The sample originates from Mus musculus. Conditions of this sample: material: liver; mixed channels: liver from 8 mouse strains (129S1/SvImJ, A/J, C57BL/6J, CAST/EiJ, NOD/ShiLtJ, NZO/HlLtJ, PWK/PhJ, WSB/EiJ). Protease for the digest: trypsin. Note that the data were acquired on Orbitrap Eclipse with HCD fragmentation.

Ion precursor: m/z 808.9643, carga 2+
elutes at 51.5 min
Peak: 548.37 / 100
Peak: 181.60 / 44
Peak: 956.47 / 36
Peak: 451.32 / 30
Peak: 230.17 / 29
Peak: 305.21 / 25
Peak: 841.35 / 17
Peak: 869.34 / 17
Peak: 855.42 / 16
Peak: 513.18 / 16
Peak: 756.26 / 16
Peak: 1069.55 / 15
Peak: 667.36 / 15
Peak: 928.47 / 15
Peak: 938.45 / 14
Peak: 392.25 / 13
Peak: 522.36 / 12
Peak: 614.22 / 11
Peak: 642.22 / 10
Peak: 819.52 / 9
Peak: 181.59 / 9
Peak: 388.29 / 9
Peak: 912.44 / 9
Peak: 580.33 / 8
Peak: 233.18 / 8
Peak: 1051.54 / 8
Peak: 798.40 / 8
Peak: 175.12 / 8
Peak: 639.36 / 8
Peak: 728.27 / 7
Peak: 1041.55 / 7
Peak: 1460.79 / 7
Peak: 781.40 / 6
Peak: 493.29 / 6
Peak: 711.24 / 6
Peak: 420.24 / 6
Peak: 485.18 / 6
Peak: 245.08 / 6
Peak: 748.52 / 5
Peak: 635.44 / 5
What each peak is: y2 548.37, b7 956.47, y1 451.32, whole tag 305.21, b6 855.42, b8 1069.55, b4 667.36, a7 928.47, b7-H2O 938.45, b1 392.25, y5 819.52, b3 580.33, b8-H2O 1051.54, b5 798.40, a4 639.36, a8 1041.55, b2 493.29
Putative peptide: [TMTpro]-STSSMGTLPK[TMTpro]
Est. probability: 99%
Molecular formula: C57[13C]14H123N13[15N]4O22S | Theoretical neutral mass: 1615.9100 Da | Precursor mass error: +2.5 ppm | Backbone bonds with an ion: 9 of 9 | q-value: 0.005 | Measured neutral mass: 1615.914 Da | Termini: one end was not made by the enzyme